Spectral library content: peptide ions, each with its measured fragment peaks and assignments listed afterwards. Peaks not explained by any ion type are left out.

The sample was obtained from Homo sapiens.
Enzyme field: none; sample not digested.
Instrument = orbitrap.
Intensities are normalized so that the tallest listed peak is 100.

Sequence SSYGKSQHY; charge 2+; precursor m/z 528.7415
84.045:6 = imm(Q-NH3)
84.081:8 = imm(K-NH3)
101.072:6 = imm(Q)
110.072:38 = imm(H)
136.076:100 = imm(Y)
147.077:28 = a2
175.072:20 = b2
182.082:8 = y1
186.124:11 = int(GK)
319.141:23 = y2
320.120:8 = b3-H2O
353.158:4 = int(SQH)
360.177:3 = y6++
395.149:4 = b4
430.171:4 = y3-NH3
447.204:4 = y3
485.222:3 = y8++
534.231:18 = y4
662.327:9 = y5
701.342:8 = y6-H2O
702.329:5 = y6-NH3
719.347:58 = y6
738.337:9 = b7
882.409:38 = y7
Assignment confidence: almost certain, 99%

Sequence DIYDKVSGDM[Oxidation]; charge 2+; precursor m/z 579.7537
84.081:6 = imm(K-NH3)
86.097:14 = imm(L/I)
136.076:29 = imm(Y)
166.053:14 = y1
187.107:3 = int(VS)
201.124:100 = a2
229.119:12 = b2
281.080:4 = y2
338.100:3 = y3
407.192:3 = int(YDK)
425.134:6 = y4
506.264:7 = int(YDKV)
524.201:3 = y5
652.297:3 = y6
703.322:3 = y7-CH4SO
767.328:11 = y7
866.389:8 = y8-CH4SO
912.375:3 = y8-H2O
930.388:24 = y8
Assignment confidence: almost certain, 99%

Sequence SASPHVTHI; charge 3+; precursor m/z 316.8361
86.097:100 = imm(L/I)
110.072:38 = imm(H)
114.092:14 = y1-H2O
131.082:94 = a2
132.103:17 = y1
157.097:10 = int(SP-CO)
159.077:22 = b2
185.093:4 = int(SP)
235.120:13 = int(PH)
237.134:4 = int(HV)
239.115:8 = int(TH)
269.161:16 = y2
303.672:10 = y5++
338.183:5 = int(HVT)
352.197:9 = y6++
370.208:13 = y3
469.280:12 = y4
475.244:4 = int(HVTH)
572.294:4 = int(PHVTH)
606.333:15 = y5
703.383:4 = y6
Assignment confidence: almost certain, 99%

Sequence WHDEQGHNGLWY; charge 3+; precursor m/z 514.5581
136.076:89 = imm(Y)
159.092:100 = imm(W)
182.082:92 = y1
195.088:5 = int(GH)
324.146:35 = b2
368.161:4 = y2
753.296:4 = b6
1004.397:5 = b8
1044.391:14 = b9-NH3
1146.512:10 = a10
1174.508:10 = b10
1541.648:10 = precursor
Assignment confidence: almost certain, 99%

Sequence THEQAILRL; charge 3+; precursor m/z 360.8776
84.045:19 = imm(E-H2O)
86.097:100 = imm(L/I)
102.056:2 = imm(E)
110.072:4 = imm(H)
221.103:2 = b2-H2O
239.114:29 = b2
267.109:2 = int(HE)
270.192:4 = y2-H2O
271.176:7 = y2-NH3
288.203:39 = y2
350.147:3 = b3-H2O
368.158:16 = b3
401.288:95 = y3
468.223:2 = a4
478.207:2 = b4-H2O
496.216:21 = b4
514.373:29 = y4
539.258:3 = a5
549.241:4 = b5-H2O
550.228:8 = b5-NH3
567.253:19 = b5
585.407:5 = y5
Assignment confidence: almost certain, 99%